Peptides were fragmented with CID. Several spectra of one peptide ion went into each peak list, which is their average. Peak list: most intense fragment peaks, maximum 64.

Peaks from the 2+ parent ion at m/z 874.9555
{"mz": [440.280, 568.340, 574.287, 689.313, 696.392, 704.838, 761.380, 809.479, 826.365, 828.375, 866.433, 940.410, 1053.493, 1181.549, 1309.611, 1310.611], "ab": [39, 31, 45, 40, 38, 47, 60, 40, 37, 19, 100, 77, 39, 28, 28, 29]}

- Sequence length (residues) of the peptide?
  Length: 15 residues.

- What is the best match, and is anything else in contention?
  VQIVQQINHDGEVNR (firm)

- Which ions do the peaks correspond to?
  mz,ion
440.280,b4
568.340,b5
574.287,y5
689.313,y6
696.392,b6
704.838,y12++
761.380,y13++
809.479,b7
826.365,y7
866.433,precursor-NH3++
940.410,y8
1053.493,y9
1181.549,y10
1309.611,y11
1310.611,y11 M+1

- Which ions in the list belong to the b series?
  b4, b5, b6 and b7.